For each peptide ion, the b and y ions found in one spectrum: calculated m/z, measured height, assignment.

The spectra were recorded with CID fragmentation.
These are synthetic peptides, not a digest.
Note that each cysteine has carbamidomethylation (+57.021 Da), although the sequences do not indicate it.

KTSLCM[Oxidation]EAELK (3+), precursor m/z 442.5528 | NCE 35
[1066.454, 2] b9;
[737.332, 40] b6;
[736.355, 67] y6;
[599.278, 16] y10(2+);
[590.297, 98] b5;
[589.319, 76] y5;
[548.754, 18] y9(2+);
[533.731, 33] b9(2+);
[505.238, 16] y8(2+);
[469.210, 18] b8(2+);
[460.277, 65] y4;
[448.696, 16] y7(2+);
[433.691, 100] b7(2+);
[430.266, 84] b4;
[389.239, 31] y3;
[368.681, 91] y6(2+);
[317.182, 7] b3;
[295.652, 55] b5(2+);
[260.197, 38] y2;
[230.150, 16] b2;
[215.637, 5] b4(2+);
[195.123, 7] y3(2+);
[147.113, 15] y1;
[130.602, 5] y2(2+)

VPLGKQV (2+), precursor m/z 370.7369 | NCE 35
[641.398, 11] y6;
[623.388, 3] b6;
[544.345, 19] y5;
[495.329, 4] b5;
[431.261, 8] y4;
[321.203, 100] y6(2+);
[312.197, 4] b6(2+);
[310.213, 3] b3;
[272.676, 4] y5(2+);
[197.128, 7] b2;
[118.086, 1] y1

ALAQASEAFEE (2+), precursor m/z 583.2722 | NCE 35
[1018.484, 100] b10;
[981.416, 3] y9;
[910.379, 15] y8;
[889.441, 86] b9;
[782.320, 32] y7;
[742.373, 47] b8;
[711.283, 61] y6;
[671.336, 45] b7;
[624.251, 51] y5;
[542.293, 40] b6;
[495.209, 57] y4;
[455.261, 52] b5;
[424.171, 35] y3;
[384.224, 18] b4;
[277.103, 37] y2;
[256.166, 9] b3;
[185.128, 5] b2

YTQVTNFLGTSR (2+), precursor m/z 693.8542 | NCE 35
[1212.589, 1] b11;
[1125.557, 5] b10;
[1122.590, 15] y10;
[1024.510, 5] b9;
[994.532, 41] y9;
[967.488, 21] b8;
[895.463, 100] y8;
[854.404, 8] b7;
[794.416, 37] y7;
[707.336, 4] b6;
[680.373, 20] y6;
[612.323, 8] y11(2+);
[593.293, 9] b5;
[561.799, 32] y10(2+);
[533.304, 30] y5;
[492.245, 21] b4;
[448.235, 1] y8(2+);
[420.220, 53] y4;
[393.177, 13] b3;
[363.199, 8] y3;
[265.118, 3] b2;
[262.151, 7] y2

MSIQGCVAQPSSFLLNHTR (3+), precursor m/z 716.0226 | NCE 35
[1171.622, 5] y10;
[1008.010, 9] y18(2+);
[975.439, 3] b9;
[964.494, 8] y17(2+);
[935.951, 2] b17(2+);
[907.952, 40] y16(2+);
[900.505, 8] y7;
[847.380, 3] b8;
[843.923, 100] y15(2+);
[815.412, 19] y14(2+);
[776.343, 3] b7;
[753.437, 2] y6;
[735.397, 11] y13(2+);
[685.862, 14] y12(2+);
[677.275, 3] b6;
[650.344, 8] y11(2+);
[640.353, 4] y5;
[586.315, 15] y10(2+);
[527.268, 2] y4;
[517.244, 2] b5;
[460.222, 6] b4;
[413.226, 2] y3;
[332.164, 3] b3;
[276.167, 1] y2

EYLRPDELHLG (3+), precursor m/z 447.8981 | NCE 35
[780.389, 26] y7;
[683.336, 2] y6;
[633.828, 44] b10(2+);
[577.285, 4] b9(2+);
[568.309, 4] y5;
[562.298, 6] b4;
[525.291, 14] y9(2+);
[468.749, 100] y8(2+);
[439.266, 12] y4;
[390.698, 49] y7(2+);
[387.693, 25] b6(2+);
[342.172, 5] y6(2+);
[326.182, 2] y3

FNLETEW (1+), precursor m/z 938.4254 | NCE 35
[734.336, 100] b6;
[677.314, 16] y5;
[605.293, 20] b5;
[564.230, 4] y4;
[504.245, 24] b4;
[435.187, 4] y3;
[375.203, 3] b3

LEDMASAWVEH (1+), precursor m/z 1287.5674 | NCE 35
[1174.483, 8] y10;
[1132.498, 56] b10;
[1045.441, 61] y9;
[1003.455, 100] b9;
[930.414, 87] y8;
[904.387, 61] b8;
[799.373, 25] y7;
[728.336, 42] y6;
[718.308, 13] b7;
[647.271, 2] b6;
[641.304, 24] y5;
[570.267, 54] y4;
[560.238, 7] b5;
[384.188, 14] y3

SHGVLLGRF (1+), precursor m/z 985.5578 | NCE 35
[898.526, 10] y8;
[820.479, 100] b8;
[761.467, 22] y7;
[704.445, 7] y6;
[664.378, 19] b7;
[607.356, 49] b6;
[605.377, 4] y5;
[494.272, 37] b5;
[492.293, 7] y4;
[381.188, 14] b4;
[379.209, 3] y3;
[282.120, 3] b3

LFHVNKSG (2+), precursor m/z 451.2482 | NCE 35
[788.405, 2] y7;
[739.425, 11] b6;
[641.337, 23] y6;
[611.330, 3] b5;
[504.278, 19] y5;
[497.287, 6] b4;
[413.732, 19] b7(2+);
[405.209, 18] y4;
[398.219, 23] b3;
[394.706, 10] y7(2+);
[370.216, 12] b6(2+);
[321.172, 100] y6(2+);
[291.166, 2] y3;
[261.160, 6] b2;
[163.071, 5] y2

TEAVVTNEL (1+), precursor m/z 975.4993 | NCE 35
[844.405, 100] b8;
[745.409, 27] y7;
[715.362, 11] b7;
[674.372, 11] y6;
[601.319, 13] b6;
[575.304, 25] y5;
[500.271, 24] b5;
[476.235, 17] y4;
[401.203, 12] b4;
[375.187, 3] y3;
[302.135, 3] b3